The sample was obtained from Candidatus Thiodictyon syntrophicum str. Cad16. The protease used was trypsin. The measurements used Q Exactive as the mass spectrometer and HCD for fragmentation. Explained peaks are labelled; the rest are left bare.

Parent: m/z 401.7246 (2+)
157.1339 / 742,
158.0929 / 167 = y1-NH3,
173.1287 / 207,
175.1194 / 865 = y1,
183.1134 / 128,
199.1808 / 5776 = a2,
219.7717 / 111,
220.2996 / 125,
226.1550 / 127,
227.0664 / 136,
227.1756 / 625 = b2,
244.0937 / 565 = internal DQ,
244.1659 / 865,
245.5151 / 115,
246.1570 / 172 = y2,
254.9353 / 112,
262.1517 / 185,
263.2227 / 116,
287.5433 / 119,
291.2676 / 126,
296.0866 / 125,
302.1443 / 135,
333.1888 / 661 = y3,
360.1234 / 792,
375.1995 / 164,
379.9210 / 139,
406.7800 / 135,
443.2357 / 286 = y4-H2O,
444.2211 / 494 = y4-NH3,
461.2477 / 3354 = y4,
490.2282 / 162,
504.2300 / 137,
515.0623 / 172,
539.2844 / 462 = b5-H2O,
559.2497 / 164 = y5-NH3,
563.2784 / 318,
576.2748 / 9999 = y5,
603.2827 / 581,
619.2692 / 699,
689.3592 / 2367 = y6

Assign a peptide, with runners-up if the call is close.
LIDQSAR
Assignment confidence: firm
Lower-ranked matches: none close

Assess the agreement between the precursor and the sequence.
Against the calculated m/z of 401.7245, the error is +0.2 ppm.

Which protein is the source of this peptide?
Small ribosomal subunit protein uS10 (rpsJ, A0A2K8UDL8), residues 17 to 23.

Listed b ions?
b2.

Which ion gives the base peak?
That's y5 at m/z 576.2748, in other words the last 5 residues (DQSAR), charge 1+.